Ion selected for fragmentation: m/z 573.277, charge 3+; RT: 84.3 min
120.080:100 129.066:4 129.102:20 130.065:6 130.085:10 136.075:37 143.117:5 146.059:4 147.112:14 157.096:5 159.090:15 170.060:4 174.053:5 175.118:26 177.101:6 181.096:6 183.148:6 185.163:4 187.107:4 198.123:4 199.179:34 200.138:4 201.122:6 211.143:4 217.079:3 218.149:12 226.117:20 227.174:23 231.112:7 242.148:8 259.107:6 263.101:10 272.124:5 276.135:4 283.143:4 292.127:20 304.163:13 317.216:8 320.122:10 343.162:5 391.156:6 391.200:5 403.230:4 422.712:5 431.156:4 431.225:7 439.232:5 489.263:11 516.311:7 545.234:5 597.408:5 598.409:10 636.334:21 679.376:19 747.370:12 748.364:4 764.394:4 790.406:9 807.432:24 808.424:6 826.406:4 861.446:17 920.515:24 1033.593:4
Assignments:
147.11: y1
218.15: y2
317.22: y3
489.26: y5
636.33: y6
764.39: y7
861.45: y8
431.23: y8(2+)
157.10: b2
304.16: b3
130.09: y1-NH3
200.14: y2-H2O
201.12: y2-NH3
747.37: y7-NH3
422.71: y8-NH3(2+)
129.10: a2
198.12: internal-PQ-CO
226.12: internal-PQ
263.10: internal-FD
272.12: internal-GDV
276.14: internal-QF
292.13: internal-YQ
320.12: internal-FGD
343.16: internal-GDVA
391.16: internal-QFD
545.23: internal-PQFGD
120.08: immonium F
136.08: immonium Y
Match: VGFYQFDPQFGDVAK (confidence 99%)
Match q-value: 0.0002
Organism: Nitrospira moscoviensis
Probable co-eluting peptide: LLIQYLIDR (2+), giving y1 175.12, b2 227.17, y3 403.23, y4 516.31, y5 679.38, y6 807.43, y7 920.52, y8 1033.59

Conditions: organism=Nitrospira moscoviensis. Sample details: run type: fraction series; strain: M-1; genome: NZ_CP011801.1; material: cells; medium: NOB mineral salts medium with nitrite; setting: membrane bioreactor, steady state; extract: soluble protein fraction, high pH reversed-phase fractionated; fraction: high pH fraction 6. For digestion, trypsin was used. The experiment used Q Exactive as its mass spectrometer.